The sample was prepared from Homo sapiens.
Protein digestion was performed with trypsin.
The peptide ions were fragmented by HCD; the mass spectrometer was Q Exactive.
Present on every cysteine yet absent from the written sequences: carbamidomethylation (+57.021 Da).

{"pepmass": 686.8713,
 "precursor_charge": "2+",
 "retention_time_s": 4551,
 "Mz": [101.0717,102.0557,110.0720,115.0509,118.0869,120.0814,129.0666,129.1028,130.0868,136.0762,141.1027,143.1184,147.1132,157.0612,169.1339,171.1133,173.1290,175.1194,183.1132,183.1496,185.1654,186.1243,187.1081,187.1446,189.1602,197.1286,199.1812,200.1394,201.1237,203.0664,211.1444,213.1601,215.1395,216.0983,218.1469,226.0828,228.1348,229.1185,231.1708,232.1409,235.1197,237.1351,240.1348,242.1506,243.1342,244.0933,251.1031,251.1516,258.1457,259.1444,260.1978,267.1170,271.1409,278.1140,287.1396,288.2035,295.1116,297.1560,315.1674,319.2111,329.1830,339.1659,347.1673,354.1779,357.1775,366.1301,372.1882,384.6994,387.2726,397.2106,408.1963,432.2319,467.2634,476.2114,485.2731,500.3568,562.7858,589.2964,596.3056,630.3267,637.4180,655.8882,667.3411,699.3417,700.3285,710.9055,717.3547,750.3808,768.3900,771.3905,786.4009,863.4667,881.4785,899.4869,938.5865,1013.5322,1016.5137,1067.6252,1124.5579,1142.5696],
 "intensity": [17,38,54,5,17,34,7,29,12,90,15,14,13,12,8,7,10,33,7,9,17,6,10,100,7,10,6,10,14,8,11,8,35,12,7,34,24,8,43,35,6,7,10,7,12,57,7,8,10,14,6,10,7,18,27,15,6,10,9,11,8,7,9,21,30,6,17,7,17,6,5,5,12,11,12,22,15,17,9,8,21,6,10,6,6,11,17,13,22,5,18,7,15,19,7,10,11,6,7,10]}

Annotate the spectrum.
118.09 y1 +V, 231.17 y2 +L, 372.19 b2 +EK(+114.04), 485.27 b3 +L, 786.40 b6 +EAT, 899.49 b7 +I, 1013.53 b8 +N, 1142.57 b9 +E, 213.16 y2-H2O, 354.18 b2-H2O, 467.26 b3-H2O, 596.31 b4-H2O, 667.34 b5-H2O, 768.39 b6-H2O, 384.70 b6-H2O^2, 881.48 b7-H2O, 1124.56 b9-H2O, 562.79 b9-H2O^2, 102.06 a1

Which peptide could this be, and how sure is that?
EK(+114.04)LEATINELV
Probability: 0.99

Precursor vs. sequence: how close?
Taking 686.8696 as the calculated m/z, the error equals +2.5 ppm.

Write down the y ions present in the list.
y1 and y2.

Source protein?
Thioredoxin (TXN, P10599), residues 95 to 105.

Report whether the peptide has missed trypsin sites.
It has none.